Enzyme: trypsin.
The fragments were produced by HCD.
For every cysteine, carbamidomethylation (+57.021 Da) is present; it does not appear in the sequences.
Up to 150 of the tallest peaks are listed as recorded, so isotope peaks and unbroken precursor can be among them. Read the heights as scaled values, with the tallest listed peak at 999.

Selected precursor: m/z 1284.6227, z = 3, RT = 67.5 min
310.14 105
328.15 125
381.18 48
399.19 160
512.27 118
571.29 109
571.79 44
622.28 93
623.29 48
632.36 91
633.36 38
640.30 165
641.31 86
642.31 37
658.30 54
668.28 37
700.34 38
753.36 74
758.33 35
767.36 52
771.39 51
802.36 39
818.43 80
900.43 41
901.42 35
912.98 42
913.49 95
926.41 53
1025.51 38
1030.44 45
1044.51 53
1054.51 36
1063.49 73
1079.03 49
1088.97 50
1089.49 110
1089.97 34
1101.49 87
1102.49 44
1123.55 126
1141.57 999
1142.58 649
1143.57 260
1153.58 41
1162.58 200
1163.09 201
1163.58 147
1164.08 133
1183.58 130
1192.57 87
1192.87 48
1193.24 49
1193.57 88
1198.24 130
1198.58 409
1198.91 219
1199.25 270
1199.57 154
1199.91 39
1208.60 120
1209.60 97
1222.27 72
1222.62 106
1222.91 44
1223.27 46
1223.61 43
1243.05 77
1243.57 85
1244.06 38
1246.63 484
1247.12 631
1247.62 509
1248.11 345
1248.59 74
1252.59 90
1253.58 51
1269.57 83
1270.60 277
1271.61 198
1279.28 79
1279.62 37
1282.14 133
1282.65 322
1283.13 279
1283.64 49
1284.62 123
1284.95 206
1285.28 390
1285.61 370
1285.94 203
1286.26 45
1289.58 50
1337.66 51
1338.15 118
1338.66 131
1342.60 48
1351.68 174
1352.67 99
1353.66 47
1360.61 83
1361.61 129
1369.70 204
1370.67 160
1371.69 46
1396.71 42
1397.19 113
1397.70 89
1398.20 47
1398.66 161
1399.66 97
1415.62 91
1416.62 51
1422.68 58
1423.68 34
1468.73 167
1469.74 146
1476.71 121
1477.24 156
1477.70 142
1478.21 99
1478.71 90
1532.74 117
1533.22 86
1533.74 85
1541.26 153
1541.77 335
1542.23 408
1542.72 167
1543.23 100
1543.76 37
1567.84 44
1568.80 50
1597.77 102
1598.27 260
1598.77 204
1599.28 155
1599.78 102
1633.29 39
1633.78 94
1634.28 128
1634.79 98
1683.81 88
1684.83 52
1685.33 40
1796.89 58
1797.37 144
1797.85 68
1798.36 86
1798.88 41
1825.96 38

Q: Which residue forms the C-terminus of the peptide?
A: Lysine [K].

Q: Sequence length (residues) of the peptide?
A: It contains 36 residues.

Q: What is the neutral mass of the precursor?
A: Result 3850.846 Da; calc: (m/z − 1.00728) × 3.

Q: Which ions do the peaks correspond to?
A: 632.36 = y5+ | 818.43 = y7+ +GE | 1044.51 = y9+ +PE | 1141.57 = y10+ +P | 571.29 = y10++ | 1270.60 = y11+ +E | 1369.70 = y12+ +V | 1468.73 = y13+ +V | 1567.84 = y14+ +V | 912.98 = y16++ +EK | 1162.58 = y21++ | 1246.63 = y23++ +PA | 1282.14 = y24++ +A | 1396.71 = y26++ +TQ | 1476.71 = y27++ +C | 1541.26 = y28++ +E | 1597.77 = y29++ +I | 1633.29 = y30++ +A | 1683.81 = y31++ +T | 1796.89 = y33++ +PE | 1198.24 = y33+++ | 658.30 = b7+ | 771.39 = b8+ +I | 900.43 = b9+ +E | 1289.58 = b12+ +CTQ | 1360.61 = b13+ +A | 1123.55 = y10-H2O+ | 1252.59 = y11-H2O+ | 1253.58 = y11-NH3+ | 1351.68 = y12-H2O+ | 1352.67 = y12-NH3+ | 1153.58 = y21-H2O++ | 1337.66 = y25-NH3++ | 1532.74 = y28-NH3++ | 640.30 = b7-H2O+ | 753.36 = b8-H2O+ | 1342.60 = b13-H2O+ | 1284.62 = p+++ | 310.14 = int PET-H2O | 328.15 = int PET | 381.18 = int PPEG | 399.19 = int TAPE | 512.27 = int PETAI | 641.31 = int PETAIE | 571.79 = y10++ isotope | 633.36 = y5+ isotope | 642.31 = int PETAIE isotope | 1142.58 = y10+ isotope | 1143.57 = y10+ 2nd isotope | 1163.09 = y21++ isotope | 1198.58 = y33+++ isotope | 1198.91 = y33+++ 2nd isotope | 1199.25 = y33+++ 3rd isotope | 1247.12 = y23++ isotope | 1247.62 = y23++ 2nd isotope | 1248.11 = y23++ 3rd isotope | 1271.61 = y11+ isotope | 1282.65 = y24++ isotope | 1338.15 = y25-NH3++ isotope | 1338.66 = y25-NH3++ 2nd isotope | 1353.66 = y12-NH3+ isotope | 1361.61 = b13+ isotope | 1469.74 = y13+ isotope | 1541.77 = y28++ isotope | 1598.27 = y29++ isotope | 1598.77 = y29++ 2nd isotope | 1599.28 = y29++ 3rd isotope

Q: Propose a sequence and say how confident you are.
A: STAPETAIECTQAPAPASEDEKVVVEPPEGEEKVEK
P(correct): 99%